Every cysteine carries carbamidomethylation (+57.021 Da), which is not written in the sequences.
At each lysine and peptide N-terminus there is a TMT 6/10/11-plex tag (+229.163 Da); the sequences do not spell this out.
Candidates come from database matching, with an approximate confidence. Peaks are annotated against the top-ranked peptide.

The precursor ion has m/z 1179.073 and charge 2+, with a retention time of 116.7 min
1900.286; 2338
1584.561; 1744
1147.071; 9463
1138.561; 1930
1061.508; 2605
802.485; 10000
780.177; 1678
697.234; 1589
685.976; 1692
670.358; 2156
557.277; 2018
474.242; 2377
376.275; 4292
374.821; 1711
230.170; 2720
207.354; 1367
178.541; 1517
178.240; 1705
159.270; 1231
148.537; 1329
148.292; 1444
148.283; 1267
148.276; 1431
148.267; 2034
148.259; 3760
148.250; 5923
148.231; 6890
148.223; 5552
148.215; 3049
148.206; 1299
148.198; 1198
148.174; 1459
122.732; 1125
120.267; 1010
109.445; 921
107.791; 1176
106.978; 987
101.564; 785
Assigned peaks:
802.485,y(5)
1147.071,precursor-CH4SO(2+)
376.275,y(1)
230.170,cleaved tag
474.242,b(2)
670.358,b(4)-CH4SO
557.277,b(3)-CH4SO
Peptide: DEM[+15.9949]IFEDCGNVPSEIK, probability 60%; or something unlisted, probability 40%

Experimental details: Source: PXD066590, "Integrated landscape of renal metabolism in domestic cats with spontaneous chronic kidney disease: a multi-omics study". The biological material was derived from Felis catus. Experimental condition: material: kidney cortex. Digestion protease: trypsin. The data come from Orbitrap Fusion Lumos.